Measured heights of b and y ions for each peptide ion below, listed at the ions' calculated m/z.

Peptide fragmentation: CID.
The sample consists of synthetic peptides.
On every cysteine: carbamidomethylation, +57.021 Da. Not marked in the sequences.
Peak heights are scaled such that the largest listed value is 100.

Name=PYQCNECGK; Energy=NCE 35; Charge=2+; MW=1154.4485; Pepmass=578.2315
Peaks
204.134 : 5 [y2]
261.123 : 30 [b2]
364.165 : 30 [y3]
384.144 : 2 [y6^2+]
389.182 : 18 [b3]
448.173 : 9 [y7^2+]
493.208 : 11 [y4]
529.705 : 28 [y8^2+]
607.250 : 19 [y5]
663.255 : 8 [b5]
767.281 : 77 [y6]
792.298 : 14 [b6]
895.340 : 100 [y7]
952.329 : 10 [b7]
1009.350 : 6 [b8]
1058.403 : 30 [y8]

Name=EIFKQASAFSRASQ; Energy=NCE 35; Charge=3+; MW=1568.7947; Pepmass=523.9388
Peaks
234.108 : 5 [y2]
243.134 : 7 [b2]
274.643 : 3 [y5^2+]
305.146 : 3 [y3]
348.177 : 27 [y6^2+]
359.200 : 2 [b6^2+]
383.696 : 8 [y7^2+]
390.202 : 2 [b3]
402.716 : 1 [b7^2+]
427.212 : 6 [y8^2+]
438.235 : 11 [b8^2+]
461.247 : 10 [y4]
462.730 : 4 [y9^2+]
511.769 : 100 [b9^2+]
548.279 : 38 [y5]
555.285 : 4 [b10^2+]
590.807 : 6 [y11^2+]
633.336 : 8 [b11^2+]
646.356 : 2 [b5]
664.341 : 43 [y12^2+]
668.854 : 16 [b12^2+]
695.347 : 32 [y6]
712.370 : 52 [b13^2+]
717.393 : 3 [b6]
720.883 : 3 [y13^2+]
766.384 : 7 [y7]
804.425 : 4 [b7]
853.416 : 2 [y8]
875.462 : 9 [b8]

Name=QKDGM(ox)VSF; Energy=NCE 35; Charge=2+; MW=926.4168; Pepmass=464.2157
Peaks
166.086 : 82 [y1]
253.118 : 100 [y2]
257.161 : 3 [b2]
338.160 : 3 [b6^2+]
352.187 : 19 [y3]
372.188 : 20 [b3]
381.676 : 79 [b7^2+]
400.186 : 4 [y7^2+]
429.209 : 6 [b4]
499.222 : 4 [y4]
556.244 : 3 [y5]
576.245 : 14 [b5]
671.271 : 29 [y6]
675.313 : 27 [b6]
762.345 : 35 [b7]
799.365 : 6 [y7]

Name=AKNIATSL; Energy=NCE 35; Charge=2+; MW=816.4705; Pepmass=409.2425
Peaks
132.102 : 12 [y1]
200.139 : 10 [b2]
219.134 : 42 [y2]
300.179 : 1 [b6^2+]
314.182 : 3 [b3]
320.182 : 40 [y3]
343.695 : 12 [b7^2+]
373.724 : 10 [y7^2+]
391.219 : 100 [y4]
427.266 : 50 [b4]
498.303 : 49 [b5]
504.303 : 3 [y5]
599.351 : 43 [b6]
618.346 : 13 [y6]
686.383 : 26 [b7]

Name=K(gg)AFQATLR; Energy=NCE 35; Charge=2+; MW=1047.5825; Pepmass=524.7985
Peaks
175.119 : 6 [y1]
288.203 : 8 [y2]
314.182 : 30 [b2]
330.677 : 1 [b5^2+]
389.251 : 18 [y3]
403.730 : 2 [y7^2+]
460.288 : 29 [y4]
461.251 : 28 [b3]
588.346 : 32 [y5]
589.309 : 14 [b4]
660.346 : 13 [b5]
735.415 : 100 [y6]
761.394 : 4 [b6]
806.452 : 12 [y7]
874.478 : 6 [b7]

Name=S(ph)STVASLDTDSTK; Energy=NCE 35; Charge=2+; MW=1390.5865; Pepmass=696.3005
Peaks
248.160 : 2 [y2]
255.038 : 3 [b2]
335.193 : 4 [y3]
356.085 : 10 [b3]
450.219 : 7 [y4]
455.154 : 13 [b4]
469.227 : 1 [y9^2+]
526.191 : 19 [b5]
551.267 : 10 [y5]
569.285 : 4 [y11^2+]
613.223 : 3 [b6]
666.294 : 40 [y6]
726.307 : 3 [b7]
779.378 : 22 [y7]
841.334 : 3 [b8]
866.410 : 69 [y8]
937.447 : 100 [y9]
942.382 : 2 [b9]
1036.516 : 14 [y10]
1057.409 : 2 [b10]
1137.563 : 2 [y11]
1144.441 : 2 [b11]
1245.488 : 1 [b12]

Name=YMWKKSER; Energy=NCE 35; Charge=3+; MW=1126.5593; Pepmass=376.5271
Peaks
175.119 : 5 [y1]
196.100 : 2 [y3^2+]
260.148 : 4 [y4^2+]
295.111 : 10 [b2]
304.162 : 2 [y2]
324.195 : 5 [y5^2+]
369.194 : 2 [b5^2+]
391.194 : 12 [y3]
417.235 : 100 [y6^2+]
477.231 : 4 [b7^2+]
481.190 : 1 [b3]
482.755 : 58 [y7^2+]
519.289 : 14 [y4]
647.383 : 3 [y5]

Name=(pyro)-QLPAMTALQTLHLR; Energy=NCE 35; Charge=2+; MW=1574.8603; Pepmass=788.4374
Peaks
288.203 : 10 [y2]
322.176 : 18 [b3]
393.213 : 32 [b4]
425.262 : 35 [y3]
476.290 : 2 [y8^2+]
524.254 : 12 [b5]
526.814 : 7 [y9^2+]
538.346 : 21 [y4]
592.334 : 14 [y10^2+]
625.301 : 18 [b6]
627.853 : 2 [y11^2+]
639.394 : 47 [y5]
676.379 : 100 [y12^2+]
696.339 : 10 [b7]
732.921 : 5 [y13^2+]
767.452 : 53 [y6]
809.423 : 9 [b8]
880.536 : 46 [y7]
951.573 : 53 [y8]
1038.529 : 8 [b10]
1052.621 : 56 [y9]
1183.662 : 8 [y10]
1254.699 : 3 [y11]
1288.672 : 12 [b12]
1401.756 : 8 [b13]

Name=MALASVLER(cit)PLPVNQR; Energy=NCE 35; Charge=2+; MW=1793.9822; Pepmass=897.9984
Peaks
303.178 : 2 [y2]
417.220 : 15 [y3]
555.307 : 6 [y9^2+]
573.307 : 5 [b6]
613.342 : 88 [y5]
686.391 : 7 [b7]
704.899 : 1 [y12^2+]
726.426 : 7 [y6]
740.418 : 1 [y13^2+]
796.960 : 14 [y14^2+]
815.433 : 15 [b8]
823.478 : 100 [y7]
972.518 : 35 [b9]
980.564 : 19 [y8]
1069.571 : 1 [b10]
1109.606 : 12 [y9]
1182.655 : 34 [b11]
1222.690 : 12 [y10]
1321.759 : 2 [y11]
1378.776 : 10 [b13]
1408.791 : 2 [y12]
1492.819 : 2 [b14]
1620.878 : 2 [b15]

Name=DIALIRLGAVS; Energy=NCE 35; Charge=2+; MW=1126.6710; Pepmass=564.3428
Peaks
300.155 : 20 [b3]
413.239 : 20 [b4]
511.821 : 100 [b10^2+]
526.324 : 10 [b5]
602.362 : 20 [y6]
715.446 : 30 [y7]
852.530 : 20 [b8]
899.567 : 20 [y9]
923.567 : 20 [b9]

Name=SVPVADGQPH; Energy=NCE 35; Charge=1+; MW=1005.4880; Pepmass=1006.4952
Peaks
383.229 : 16 [b4]
438.210 : 13 [y4]
454.266 : 1 [b5]
553.237 : 6 [y5]
569.293 : 2 [b6]
624.274 : 20 [y6]
754.373 : 31 [b8]
820.395 : 100 [y8]
851.426 : 9 [b9]
919.463 : 1 [y9]